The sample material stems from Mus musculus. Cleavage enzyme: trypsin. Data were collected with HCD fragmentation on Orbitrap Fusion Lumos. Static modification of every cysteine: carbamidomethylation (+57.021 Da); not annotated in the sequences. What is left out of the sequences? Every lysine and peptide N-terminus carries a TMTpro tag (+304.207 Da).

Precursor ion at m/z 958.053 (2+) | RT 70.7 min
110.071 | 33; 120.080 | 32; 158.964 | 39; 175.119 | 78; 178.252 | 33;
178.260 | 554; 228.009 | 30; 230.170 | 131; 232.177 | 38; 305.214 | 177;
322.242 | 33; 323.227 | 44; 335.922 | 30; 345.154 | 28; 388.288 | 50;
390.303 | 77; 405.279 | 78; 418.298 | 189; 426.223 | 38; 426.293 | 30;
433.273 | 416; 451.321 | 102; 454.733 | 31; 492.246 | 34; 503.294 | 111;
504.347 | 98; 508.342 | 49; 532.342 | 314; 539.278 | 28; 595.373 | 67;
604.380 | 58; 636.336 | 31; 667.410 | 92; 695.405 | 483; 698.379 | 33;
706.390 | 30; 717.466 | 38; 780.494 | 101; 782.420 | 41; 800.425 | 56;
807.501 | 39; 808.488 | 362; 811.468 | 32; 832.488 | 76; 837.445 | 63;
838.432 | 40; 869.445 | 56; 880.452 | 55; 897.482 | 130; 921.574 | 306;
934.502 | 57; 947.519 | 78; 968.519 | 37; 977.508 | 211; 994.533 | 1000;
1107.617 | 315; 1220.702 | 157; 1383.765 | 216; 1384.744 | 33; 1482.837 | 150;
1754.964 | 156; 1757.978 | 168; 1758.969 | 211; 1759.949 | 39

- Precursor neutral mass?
  Mass (neutral) 1914.091 Da, computed as (m/z − 1.00728) × 2.

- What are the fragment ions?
    175.12 y1
  305.21 cleaved tag
  405.28 a1
  433.27 b1
  492.25 int(PPPAE)
  503.29 y4
  504.35 a2
  532.34 b2
  636.34 int(PPAEQL)
  667.41 a3
  695.41 b3
  780.49 a4
  782.42 y7-H2O
  800.43 y7
  808.49 b4
  880.45 y8-NH3
  897.48 y8
  921.57 b5
  977.51 y9-NH3
  994.53 y9
  1107.62 y10
  1220.70 y11
  1383.77 y12
  1482.84 y13

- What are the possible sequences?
  QVYILPPPAEQLSR 99%

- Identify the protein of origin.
  Immunoglobulin heavy constant gamma 2B (Ighg2b, P01867), residues 235 to 248 (shared; other genes: 3).

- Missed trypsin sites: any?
  None.

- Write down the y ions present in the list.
  y1, y4, y7, y8, y9, y10, y11, y12 and y13.

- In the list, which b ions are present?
  b1, b2, b3, b4 and b5.